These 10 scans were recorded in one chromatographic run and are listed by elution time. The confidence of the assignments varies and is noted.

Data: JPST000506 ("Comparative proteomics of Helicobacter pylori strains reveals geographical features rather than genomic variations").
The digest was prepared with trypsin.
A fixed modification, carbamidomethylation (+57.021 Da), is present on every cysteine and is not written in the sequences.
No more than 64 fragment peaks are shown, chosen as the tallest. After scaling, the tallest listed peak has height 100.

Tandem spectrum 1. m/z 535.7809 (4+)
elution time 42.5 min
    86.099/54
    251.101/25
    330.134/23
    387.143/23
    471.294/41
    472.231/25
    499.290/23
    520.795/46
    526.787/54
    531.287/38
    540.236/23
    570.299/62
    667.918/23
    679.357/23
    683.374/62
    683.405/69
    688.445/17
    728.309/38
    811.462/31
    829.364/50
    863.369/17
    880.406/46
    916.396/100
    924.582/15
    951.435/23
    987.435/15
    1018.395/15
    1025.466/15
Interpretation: DRVAQIKTQIASTTSDYDK
Reliability: strong, 90%
Modified residues: none
Calculated mass: 2139.0808 Da
Precursor error: +6.4 ppm
Explained intensity: 49%
Bond coverage: 8 of 18
Protein: Chaperonin GroEL (groEL, P42383)
Location: 343-361
Order not fixed by the main ion series: D1-Q5, K7-Q9, T14-S15, D16-K19
Assignments: 86.10 imm. L/I; 471.29 internal-QIKT; 520.80 b9^2+; 540.24 y4; 570.30 b5; 683.37 b6; 728.31 y6; 829.36 y7; 916.40 y8; 987.44 y9

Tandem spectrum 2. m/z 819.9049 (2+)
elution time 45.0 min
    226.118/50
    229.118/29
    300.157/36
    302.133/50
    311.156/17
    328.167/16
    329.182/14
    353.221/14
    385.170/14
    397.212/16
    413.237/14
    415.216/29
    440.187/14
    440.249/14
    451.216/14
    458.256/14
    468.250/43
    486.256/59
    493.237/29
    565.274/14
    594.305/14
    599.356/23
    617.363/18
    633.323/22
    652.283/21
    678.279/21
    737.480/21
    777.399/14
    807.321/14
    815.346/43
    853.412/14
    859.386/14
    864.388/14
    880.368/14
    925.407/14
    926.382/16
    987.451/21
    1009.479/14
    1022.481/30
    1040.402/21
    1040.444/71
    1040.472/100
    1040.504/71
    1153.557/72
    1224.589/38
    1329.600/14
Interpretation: SVDIAIPQYSSDESK
Reliability: strong, 90%
Modified residues: none
Calculated mass: 1637.7784 Da
Precursor error: +10.2 ppm
Explained intensity: 42%
Bond coverage: 6 of 14
Order not fixed by the main ion series: S1-D3, P7-Q8, S10-K15
Assignments: 300.16 internal-DIA; 302.13 b3; 397.21 b4-18; 415.22 b4; 468.25 b5-18; 486.26 b5; 652.28 y6; 678.28 internal-PQYSSD; 815.35 y7; 925.41 y8-18; 926.38 y8-17; 1040.44 y9; 1153.56 y10; 1224.59 y11

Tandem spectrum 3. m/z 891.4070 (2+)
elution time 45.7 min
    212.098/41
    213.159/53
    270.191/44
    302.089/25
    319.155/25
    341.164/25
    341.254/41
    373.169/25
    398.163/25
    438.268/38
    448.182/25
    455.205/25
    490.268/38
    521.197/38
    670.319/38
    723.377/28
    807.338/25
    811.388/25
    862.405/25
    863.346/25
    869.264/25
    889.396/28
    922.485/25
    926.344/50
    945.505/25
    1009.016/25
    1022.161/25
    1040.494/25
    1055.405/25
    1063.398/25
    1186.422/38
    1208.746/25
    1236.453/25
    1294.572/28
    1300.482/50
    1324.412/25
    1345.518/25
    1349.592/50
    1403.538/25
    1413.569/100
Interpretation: LVGVLNMEDESGM[+15.9949]DEK
Reliability: strong, 90%
Modified residues: oxidation on M13
Calculated mass: 1780.7859 Da
Precursor error: +7.6 ppm
Explained intensity: 27%
Bond coverage: 5 of 15
Protein: Inorganic pyrophosphatase (ppa, P56153)
Location: 88-103
Order not fixed by the main ion series: L1-V2, G3-V4, M7-E8, D9-K16
Assignments: 213.16 b2; 373.17 y3-18; 521.20 y4-17; 926.34 y8; 1186.42 y10; 1300.48 y11; 1413.57 y12

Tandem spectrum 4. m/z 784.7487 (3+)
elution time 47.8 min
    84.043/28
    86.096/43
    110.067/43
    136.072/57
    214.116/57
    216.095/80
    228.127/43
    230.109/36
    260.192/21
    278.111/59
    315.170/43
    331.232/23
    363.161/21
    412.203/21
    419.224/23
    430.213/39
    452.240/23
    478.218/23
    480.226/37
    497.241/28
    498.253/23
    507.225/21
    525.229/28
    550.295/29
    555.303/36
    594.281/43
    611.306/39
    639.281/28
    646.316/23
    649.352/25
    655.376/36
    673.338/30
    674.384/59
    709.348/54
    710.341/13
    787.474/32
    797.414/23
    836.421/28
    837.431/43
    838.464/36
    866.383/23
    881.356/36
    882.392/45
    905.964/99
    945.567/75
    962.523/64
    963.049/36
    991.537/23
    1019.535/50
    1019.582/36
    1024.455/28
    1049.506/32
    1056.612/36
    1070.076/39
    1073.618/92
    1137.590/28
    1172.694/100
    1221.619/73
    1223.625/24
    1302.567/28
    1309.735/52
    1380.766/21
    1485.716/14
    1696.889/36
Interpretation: VNTNINAMNAHVQSALTQNALK
Reliability: very strong, 99%
Modified residues: none
Calculated mass: 2351.2016 Da
Precursor error: +9.6 ppm
Explained intensity: 33%
Bond coverage: 12 of 21
Protein: Flagellin A (flaA, P0A0S1)
Location: 5-26
Order not fixed by the main ion series: V1-N2, A7-N9, H11-V12, Q13-A15, T17-N19, L21-K22
Assignments: 86.10 imm. L/I; 214.12 b2; 260.19 y2; 315.17 b3; 331.23 y3; 430.21 internal-INAM; 655.38 y12^2+; 674.38 y6; 710.34 b7-17; 787.47 y7; 905.96 y17^2+; 962.52 y18^2+; 1019.54 y19^2+; 1070.08 y20^2+; 1073.62 y10; 1309.74 y12; 1380.77 y13; 1696.89 y16

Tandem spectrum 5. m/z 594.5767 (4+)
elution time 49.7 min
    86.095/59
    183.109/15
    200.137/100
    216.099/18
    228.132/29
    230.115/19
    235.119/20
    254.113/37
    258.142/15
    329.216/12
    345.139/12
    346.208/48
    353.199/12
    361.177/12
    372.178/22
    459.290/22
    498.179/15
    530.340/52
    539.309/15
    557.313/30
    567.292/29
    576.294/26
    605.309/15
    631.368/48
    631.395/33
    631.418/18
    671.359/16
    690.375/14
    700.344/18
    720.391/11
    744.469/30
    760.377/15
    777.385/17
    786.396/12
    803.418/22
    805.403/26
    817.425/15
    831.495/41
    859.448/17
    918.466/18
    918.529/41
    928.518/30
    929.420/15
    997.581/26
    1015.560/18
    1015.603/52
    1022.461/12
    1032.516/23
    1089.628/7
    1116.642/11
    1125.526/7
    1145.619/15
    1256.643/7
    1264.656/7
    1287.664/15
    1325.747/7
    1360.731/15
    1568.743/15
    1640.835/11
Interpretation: NITQPHNLNLNTPSSLTALAQK
Reliability: very strong, 99%
Modified residues: none
Calculated mass: 2374.2605 Da
Precursor error: +7.2 ppm
Explained intensity: 52%
Bond coverage: 14 of 21
Order not fixed by the main ion series: N1-I2, T3-N7, A20-K22
Assignments: 86.10 imm. L/I; 200.14 a2; 216.10 internal-NT; 228.13 b2; 230.12 internal-TQ; 235.12 internal-PH; 258.14 y2-17; 346.21 y3; 459.29 y4; 530.34 y5; 631.37 y6; 720.39 y14-18^2+; 744.47 y7; 805.40 b7; 831.50 y8; 918.47 b8; 918.53 y9; 997.58 y10-18; 1015.56 y10; 1032.52 b9; 1116.64 y11; 1145.62 b10; 1325.75 y13-18

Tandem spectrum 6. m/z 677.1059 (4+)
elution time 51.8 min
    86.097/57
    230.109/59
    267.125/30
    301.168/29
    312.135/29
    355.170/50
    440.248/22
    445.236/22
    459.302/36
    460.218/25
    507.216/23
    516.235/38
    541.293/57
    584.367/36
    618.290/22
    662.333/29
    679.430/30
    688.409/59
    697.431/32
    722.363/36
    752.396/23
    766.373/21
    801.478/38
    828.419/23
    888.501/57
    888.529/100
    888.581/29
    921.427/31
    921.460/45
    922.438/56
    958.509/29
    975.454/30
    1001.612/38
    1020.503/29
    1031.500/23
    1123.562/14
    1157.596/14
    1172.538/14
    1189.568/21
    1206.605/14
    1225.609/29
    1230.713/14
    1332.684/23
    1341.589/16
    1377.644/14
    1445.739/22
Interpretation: SDLGSVQNQM[+15.9949]ISTVNNISITQVNVK
Reliability: strong, 90%
Modified residues: oxidation on M10
Calculated mass: 2704.3702 Da
Precursor error: +9.0 ppm
Explained intensity: 26%
Bond coverage: 6 of 24
Protein: Flagellin A (flaA, P0A0S1)
Location: 439-463
Order not fixed by the main ion series: S1-I11, S12-T13, V14-N16, S18-I19, T20-Q21, V22-K25
Assignments: 86.10 imm. L/I; 355.17 b4-18; 459.30 y4; 688.41 y6; 888.53 y8; 1001.61 y9; 1172.54 b11-17; 1189.57 b11; 1377.64 b13

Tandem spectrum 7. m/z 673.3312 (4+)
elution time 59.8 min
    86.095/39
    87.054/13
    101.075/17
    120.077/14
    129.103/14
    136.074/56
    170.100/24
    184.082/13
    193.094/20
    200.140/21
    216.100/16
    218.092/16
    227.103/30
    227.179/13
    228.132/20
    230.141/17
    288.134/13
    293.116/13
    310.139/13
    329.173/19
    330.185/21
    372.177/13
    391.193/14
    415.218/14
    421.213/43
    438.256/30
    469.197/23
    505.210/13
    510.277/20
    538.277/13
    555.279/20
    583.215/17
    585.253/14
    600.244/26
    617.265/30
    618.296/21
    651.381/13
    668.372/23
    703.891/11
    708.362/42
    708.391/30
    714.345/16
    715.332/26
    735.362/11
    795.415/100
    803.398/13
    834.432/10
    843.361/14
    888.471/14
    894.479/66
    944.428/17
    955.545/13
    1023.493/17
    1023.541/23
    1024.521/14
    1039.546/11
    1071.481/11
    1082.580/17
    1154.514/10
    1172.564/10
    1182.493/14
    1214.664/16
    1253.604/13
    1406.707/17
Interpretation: NMSGNLPETINIYGYEVSGNVQYK
Reliability: strong, 90%
Modified residues: none
Calculated mass: 2689.2694 Da
Precursor error: +9.8 ppm
Explained intensity: 39%
Bond coverage: 7 of 23
Order not fixed by the main ion series: N1-L6, P7-E8, I10-Y15, G19-K24
Assignments: 86.10 imm. L/I; 87.05 a1; 129.10 y1-18; 136.07 imm. Y; 218.09 a2; 391.19 internal-NIY; 421.21 y3-17; 600.24 b6-17; 617.27 b6; 708.36 y6; 795.42 y7; 843.36 b8; 894.48 y8; 944.43 b9; 1023.49 y9; 1154.51 b11-17

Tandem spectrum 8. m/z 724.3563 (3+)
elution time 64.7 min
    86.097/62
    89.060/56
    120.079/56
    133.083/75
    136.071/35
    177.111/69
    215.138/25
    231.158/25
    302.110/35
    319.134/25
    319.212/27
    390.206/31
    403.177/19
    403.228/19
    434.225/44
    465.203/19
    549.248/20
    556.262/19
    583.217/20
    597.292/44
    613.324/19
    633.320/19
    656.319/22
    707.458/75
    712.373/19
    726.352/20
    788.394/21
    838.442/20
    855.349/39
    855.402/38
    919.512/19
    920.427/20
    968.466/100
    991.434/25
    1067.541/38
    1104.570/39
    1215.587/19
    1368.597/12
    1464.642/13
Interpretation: NGFVMGEGAGALVLEEYESAK
Reliability: strong, 90%
Modified residues: none
Calculated mass: 2170.0252 Da
Precursor error: +10.0 ppm
Explained intensity: 34%
Bond coverage: 7 of 20
Order not fixed by the main ion series: N1-F3, V4-M5, G6-A11, L14-E16, E18-K21
Assignments: 86.10 imm. L/I; 120.08 imm. F; 302.11 b3-17; 319.13 b3; 434.23 y4; 549.25 b5; 597.29 y5; 968.47 y8; 991.43 b11; 1067.54 y9

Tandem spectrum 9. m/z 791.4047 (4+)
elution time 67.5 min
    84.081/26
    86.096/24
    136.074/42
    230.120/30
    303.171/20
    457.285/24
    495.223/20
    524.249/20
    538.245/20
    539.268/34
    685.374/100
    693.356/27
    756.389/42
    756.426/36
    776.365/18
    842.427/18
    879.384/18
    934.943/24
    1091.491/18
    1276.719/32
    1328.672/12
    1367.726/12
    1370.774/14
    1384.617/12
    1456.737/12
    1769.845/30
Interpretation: LASQAFSHNMQLQDESVFLFIAGGNPNVK
Reliability: weak, 60%
Runners-up: something unlisted, weak, 40%
Assignments: 84.08 imm. K-17; 86.10 imm. L/I; 457.29 y4; 685.37 y7; 842.43 b8; 934.94 b17-18^2+; 1276.72 y12; 1328.67 b12; 1456.74 b13; 1769.85 b16-18

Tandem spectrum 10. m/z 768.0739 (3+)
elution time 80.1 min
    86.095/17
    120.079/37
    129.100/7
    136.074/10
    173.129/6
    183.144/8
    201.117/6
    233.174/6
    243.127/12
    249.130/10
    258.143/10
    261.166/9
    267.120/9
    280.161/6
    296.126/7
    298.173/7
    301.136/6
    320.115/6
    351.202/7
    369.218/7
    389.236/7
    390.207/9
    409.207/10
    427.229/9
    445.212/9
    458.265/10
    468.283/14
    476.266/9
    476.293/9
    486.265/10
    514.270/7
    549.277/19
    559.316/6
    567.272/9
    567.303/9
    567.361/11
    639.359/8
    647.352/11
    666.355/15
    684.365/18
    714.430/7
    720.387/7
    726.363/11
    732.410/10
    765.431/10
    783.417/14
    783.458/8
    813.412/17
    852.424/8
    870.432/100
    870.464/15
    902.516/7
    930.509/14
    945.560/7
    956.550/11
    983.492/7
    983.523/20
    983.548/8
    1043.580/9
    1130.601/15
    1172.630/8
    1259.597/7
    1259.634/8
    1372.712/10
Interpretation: ESPLSAVVFLEFLGSSYSLEK
Reliability: very strong, 99%
Modified residues: none
Calculated mass: 2301.1780 Da
Precursor error: +9.5 ppm
Explained intensity: 51%
Bond coverage: 11 of 20
Order not fixed by the main ion series: E1-V7, S16-Y17, L19-K21
Assignments: 86.10 imm. L/I; 120.08 imm. F; 136.07 imm. Y; 258.14 y2-18; 296.13 b3-18; 389.24 y3; 409.21 b4-18; 458.27 y4-18; 468.28 internal-PLSAV; 476.27 y4; 567.27 b6-18; 666.36 b7-18; 684.37 b7; 726.36 y6; 783.42 b8; 813.41 y7; 852.42 y8-18; 870.43 y8; 930.51 b9; 983.49 y9; 1043.58 b10; 1172.63 b11; 1259.60 y11; 1372.71 y12